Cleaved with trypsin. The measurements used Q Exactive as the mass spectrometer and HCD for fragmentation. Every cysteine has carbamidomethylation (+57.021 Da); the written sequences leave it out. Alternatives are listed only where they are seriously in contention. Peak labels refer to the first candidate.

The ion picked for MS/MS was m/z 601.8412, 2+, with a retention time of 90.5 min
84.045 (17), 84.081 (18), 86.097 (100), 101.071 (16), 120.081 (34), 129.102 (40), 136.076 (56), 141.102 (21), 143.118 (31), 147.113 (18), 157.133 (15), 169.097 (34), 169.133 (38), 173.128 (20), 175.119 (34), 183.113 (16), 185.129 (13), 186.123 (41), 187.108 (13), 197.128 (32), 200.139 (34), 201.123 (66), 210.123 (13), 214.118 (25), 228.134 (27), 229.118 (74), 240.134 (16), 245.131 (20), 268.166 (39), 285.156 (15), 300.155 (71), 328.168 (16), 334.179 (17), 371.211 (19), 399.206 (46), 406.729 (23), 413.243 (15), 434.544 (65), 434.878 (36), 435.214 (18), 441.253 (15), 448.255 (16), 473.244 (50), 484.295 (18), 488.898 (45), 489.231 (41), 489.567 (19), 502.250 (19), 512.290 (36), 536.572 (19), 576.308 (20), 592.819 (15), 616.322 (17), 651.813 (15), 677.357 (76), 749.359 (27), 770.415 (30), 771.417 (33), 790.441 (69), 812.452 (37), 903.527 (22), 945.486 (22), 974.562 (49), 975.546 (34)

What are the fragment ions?
175.12 [y1], 448.26 [y4], 576.31 [y5], 677.36 [y6], 790.44 [y7], 903.53 [y8], 974.56 [y9], 229.12 [b2], 300.16 [b3], 413.24 [b4], 201.12 [a2], 84.05 [Imm-E-H2O], 86.10 [Imm-L/I], 101.07 [Imm-Q]

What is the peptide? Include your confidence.
- VEALLTQTATR (confidence 99%)